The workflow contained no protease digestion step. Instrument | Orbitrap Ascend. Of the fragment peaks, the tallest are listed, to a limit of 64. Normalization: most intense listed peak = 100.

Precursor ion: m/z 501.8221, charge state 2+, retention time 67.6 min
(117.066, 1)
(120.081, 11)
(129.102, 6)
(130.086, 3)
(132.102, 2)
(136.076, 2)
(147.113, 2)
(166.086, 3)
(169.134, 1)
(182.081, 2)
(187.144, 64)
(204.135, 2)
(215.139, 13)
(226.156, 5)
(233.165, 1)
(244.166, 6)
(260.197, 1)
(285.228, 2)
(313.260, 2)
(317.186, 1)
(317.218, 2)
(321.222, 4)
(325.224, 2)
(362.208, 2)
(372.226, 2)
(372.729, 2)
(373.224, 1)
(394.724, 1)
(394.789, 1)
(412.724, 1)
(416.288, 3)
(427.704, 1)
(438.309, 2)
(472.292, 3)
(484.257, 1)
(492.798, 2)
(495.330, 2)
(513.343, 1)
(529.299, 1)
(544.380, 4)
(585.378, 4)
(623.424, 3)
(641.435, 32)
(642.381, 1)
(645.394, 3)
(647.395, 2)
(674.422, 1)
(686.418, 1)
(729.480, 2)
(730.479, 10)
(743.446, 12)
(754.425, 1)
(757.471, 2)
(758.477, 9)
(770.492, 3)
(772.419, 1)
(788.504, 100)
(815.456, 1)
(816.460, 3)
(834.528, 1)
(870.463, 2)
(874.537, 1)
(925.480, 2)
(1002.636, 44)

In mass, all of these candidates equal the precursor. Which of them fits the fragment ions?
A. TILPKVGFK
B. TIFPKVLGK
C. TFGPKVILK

B, i.e. TIFPKVLGK. b and y ions that find a matching peak: 3 for A, 11 for B and 4 for C.

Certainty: very strong
Peak assignments:
| m/z | ion |
|---|---|
| 147.113 | y1 |
| 204.135 | y2 |
| 317.218 | y3 |
| 416.288 | y4 |
| 544.380 | y5 |
| 641.435 | y6 |
| 321.222 | y6 2+ |
| 788.504 | y7 |
| 215.139 | b2 |
| 362.208 | b3 |
| 686.418 | b6 |
| 129.102 | y1-H2O |
| 130.086 | y1-NH3 |
| 187.144 | a2 |
| 1002.636 | parent |
| 226.156 | int PK |
| 325.224 | int PKV |
| 373.224 | int FPK |
| 438.309 | int PKVL |
| 472.292 | int FPKV |
| 495.330 | int PKVLG |
| 120.081 | imm F |